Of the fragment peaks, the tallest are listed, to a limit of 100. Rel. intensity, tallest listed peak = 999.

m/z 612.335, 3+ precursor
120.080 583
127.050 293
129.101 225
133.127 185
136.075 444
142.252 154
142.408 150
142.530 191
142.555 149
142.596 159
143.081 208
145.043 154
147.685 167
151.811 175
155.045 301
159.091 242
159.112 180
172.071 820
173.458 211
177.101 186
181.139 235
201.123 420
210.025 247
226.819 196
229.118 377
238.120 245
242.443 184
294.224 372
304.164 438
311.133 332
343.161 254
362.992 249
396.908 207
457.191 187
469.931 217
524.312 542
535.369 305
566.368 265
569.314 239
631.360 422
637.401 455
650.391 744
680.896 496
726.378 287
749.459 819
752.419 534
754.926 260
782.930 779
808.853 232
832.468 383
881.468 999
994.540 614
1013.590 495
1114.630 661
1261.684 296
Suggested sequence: GNVGFVFTK[Label:2H(4)]EDLTEIR[Label:13C(6)] [99%]
Modified residues: a SILAC label on K9 and a heavy SILAC label on R16
Molecular formula: C76[13C]6H125[2H]4N21O26
Calculated mass: 1833.9870 Da
Intensity explained: 52%
Cleavages seen: 12 of 15
Residues whose order the peaks leave open: G1-N2, G4-F5, T13-E14
Peak labels:
ion	m/z
y1	181.139
y2	294.224
y4	524.312
y5	637.401
y6	752.419
y7	881.468
y8	1013.590
y9	1114.630
y10	1261.684
y10++	631.360
y11++	680.896
y13++	782.930
y14++	832.468
b2	172.071
b2-NH3	155.045
b4-NH3	311.133
internal DL-CO	201.123
internal DL	229.118
internal VGF	304.164
immonium F	120.080

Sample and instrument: Organism(s): Homo sapiens. Protease: trypsin. MS/MS on Orbitrap Fusion, fragmentation by HCD.